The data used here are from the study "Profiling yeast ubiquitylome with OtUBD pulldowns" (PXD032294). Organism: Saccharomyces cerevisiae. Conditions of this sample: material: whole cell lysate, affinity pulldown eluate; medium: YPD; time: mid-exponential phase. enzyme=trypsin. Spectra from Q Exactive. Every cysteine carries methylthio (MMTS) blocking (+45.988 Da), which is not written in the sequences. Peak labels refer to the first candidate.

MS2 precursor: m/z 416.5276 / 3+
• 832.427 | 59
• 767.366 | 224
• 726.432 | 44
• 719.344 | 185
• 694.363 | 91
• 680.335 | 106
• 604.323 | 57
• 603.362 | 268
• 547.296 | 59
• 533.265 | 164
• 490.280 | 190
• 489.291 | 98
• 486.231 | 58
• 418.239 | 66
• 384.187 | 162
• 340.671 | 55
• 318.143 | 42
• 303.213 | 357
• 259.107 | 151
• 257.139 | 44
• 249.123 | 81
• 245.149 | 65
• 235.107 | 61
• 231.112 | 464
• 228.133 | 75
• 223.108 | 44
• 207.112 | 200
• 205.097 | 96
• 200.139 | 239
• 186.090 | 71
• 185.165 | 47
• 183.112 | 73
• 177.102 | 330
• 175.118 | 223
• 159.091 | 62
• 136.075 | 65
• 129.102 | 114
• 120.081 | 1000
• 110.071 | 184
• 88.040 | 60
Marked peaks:
y1 175.118
y2 303.213
y3 418.239
y4 533.265
y5 680.335
y5 2+ 340.671
y6 767.366
y6 2+ 384.187
y8 2+ 486.231
b2-H2O 259.107
a2 249.123
FG-CO internal 177.102
FG internal 205.097
FS-CO internal 207.112
FS internal 235.107
imm D 88.040
imm F 120.081
Leading candidate: EFGFSFDDKR
Estimated confidence: near certain
Molecular formula: C57H78N14O18
Precursor mass error: -0.7 ppm
Share of listed intensity explained: 56%
Organism: Saccharomyces cerevisiae